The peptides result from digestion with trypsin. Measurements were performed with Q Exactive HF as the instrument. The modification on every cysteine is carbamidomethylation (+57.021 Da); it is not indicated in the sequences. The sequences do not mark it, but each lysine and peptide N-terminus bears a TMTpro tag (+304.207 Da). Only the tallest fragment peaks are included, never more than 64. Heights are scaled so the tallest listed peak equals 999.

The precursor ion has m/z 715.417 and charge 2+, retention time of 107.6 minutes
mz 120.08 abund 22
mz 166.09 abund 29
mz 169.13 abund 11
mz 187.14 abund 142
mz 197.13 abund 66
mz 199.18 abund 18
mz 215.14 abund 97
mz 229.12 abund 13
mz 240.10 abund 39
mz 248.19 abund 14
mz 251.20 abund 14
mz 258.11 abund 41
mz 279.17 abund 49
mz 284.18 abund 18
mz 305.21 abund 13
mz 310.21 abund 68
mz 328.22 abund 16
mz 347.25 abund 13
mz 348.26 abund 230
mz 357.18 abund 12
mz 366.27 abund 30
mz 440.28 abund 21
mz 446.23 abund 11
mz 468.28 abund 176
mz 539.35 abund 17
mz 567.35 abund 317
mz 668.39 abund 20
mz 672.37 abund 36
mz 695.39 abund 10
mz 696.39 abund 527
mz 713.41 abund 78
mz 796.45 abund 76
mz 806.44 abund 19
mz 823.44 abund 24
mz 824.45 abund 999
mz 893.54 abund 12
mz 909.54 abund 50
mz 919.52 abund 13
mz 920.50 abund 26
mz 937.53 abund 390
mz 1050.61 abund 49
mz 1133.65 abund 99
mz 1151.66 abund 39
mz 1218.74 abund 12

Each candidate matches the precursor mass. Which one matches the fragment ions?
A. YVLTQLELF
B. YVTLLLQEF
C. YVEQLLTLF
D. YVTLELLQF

C fits best. Matched b and y ions per candidate: 6 for A, 4 for B, 9 for C and 4 for D.

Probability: 99%
Peak labels: 120.08 (imm. F); 166.09 (y1); 187.14 (int. LT-CO); 197.13 (int. LT-H2O); 215.14 (int. LT); 229.12 (int. VE); 240.10 (int. EQ-H2O); 258.11 (int. EQ); 279.17 (y2); 305.21 (cleaved tag); 310.21 (int. LLT-H2O); 328.22 (int. LLT); 357.18 (int. VEQ); 440.28 (a1); 468.28 (b1); 539.35 (a2); 567.35 (b2); 668.39 (a3); 696.39 (b3); 796.45 (a4); 806.44 (b4-H2O); 824.45 (b4); 909.54 (a5); 919.52 (b5-H2O); 920.50 (b5-NH3); 937.53 (b5); 1050.61 (b6); 1133.65 (b7-H2O); 1151.66 (b7)